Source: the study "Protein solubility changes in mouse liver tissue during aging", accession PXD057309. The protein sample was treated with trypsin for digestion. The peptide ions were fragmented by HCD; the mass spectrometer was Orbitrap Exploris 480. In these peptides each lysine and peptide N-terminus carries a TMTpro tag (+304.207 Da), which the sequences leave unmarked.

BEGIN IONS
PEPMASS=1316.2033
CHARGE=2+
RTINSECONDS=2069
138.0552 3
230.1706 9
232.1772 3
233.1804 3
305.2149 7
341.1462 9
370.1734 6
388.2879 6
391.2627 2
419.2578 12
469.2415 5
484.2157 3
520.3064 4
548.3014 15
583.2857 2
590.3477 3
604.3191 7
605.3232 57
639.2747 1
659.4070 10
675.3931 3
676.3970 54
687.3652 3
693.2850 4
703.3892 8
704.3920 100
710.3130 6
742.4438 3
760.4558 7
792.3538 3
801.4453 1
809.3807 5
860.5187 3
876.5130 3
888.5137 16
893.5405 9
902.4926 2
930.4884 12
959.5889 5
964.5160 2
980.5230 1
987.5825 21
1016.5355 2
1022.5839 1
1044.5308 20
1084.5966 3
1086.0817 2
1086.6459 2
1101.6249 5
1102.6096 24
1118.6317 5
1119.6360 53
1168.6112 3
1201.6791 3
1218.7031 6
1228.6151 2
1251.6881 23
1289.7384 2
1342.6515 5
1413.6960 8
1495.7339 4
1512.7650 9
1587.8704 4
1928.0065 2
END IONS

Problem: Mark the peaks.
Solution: 704.3920 (b4), 605.3232 (b3), 676.3970 (a4), 1119.6360 (y7), 1102.6096 (y7-17), 987.5825 (int(PEKTQV)), 1044.5308 (b7), 888.5137 (int(PEKTQ)), 548.3014 (b2), 419.2578 (b1), 930.4884 (b6), 659.4070 (int(PEK)), 341.1462 (int(PEN)), 893.5405 (y5), 1512.7650 (b12), 1413.6960 (b11), 305.2149 (whole tag), 760.4558 (int(PEKT)), 370.1734 (int(PSNA)), 1218.7031 (y8), 469.2415 (int(PSNAV)), 1101.6249 (y7-18), 1342.6515 (b10), 520.3064 (a2), 1587.8704 (y12), 1495.7339 (b12-17), 876.5130 (y5-17), 1201.6791 (y8-17), 687.3652 (b4-17), 902.4926 (a6), 391.2627 (a1), 1016.5355 (a7), 1289.7384 (y9), 964.5160 (y15(2+)), 1928.0065 (y15), 1086.0817 (b15(2+)), 1228.6151 (b9), 639.2747 (int(PENPSN)), 1022.5839 (y6), 801.4453 (b5)

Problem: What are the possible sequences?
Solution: NEGVPENPSNAVPEKTQVN, probability 0.99

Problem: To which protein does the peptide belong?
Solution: Small ribosomal subunit protein uS15m (Mrps15, Q9DC71), residues 240 to 258.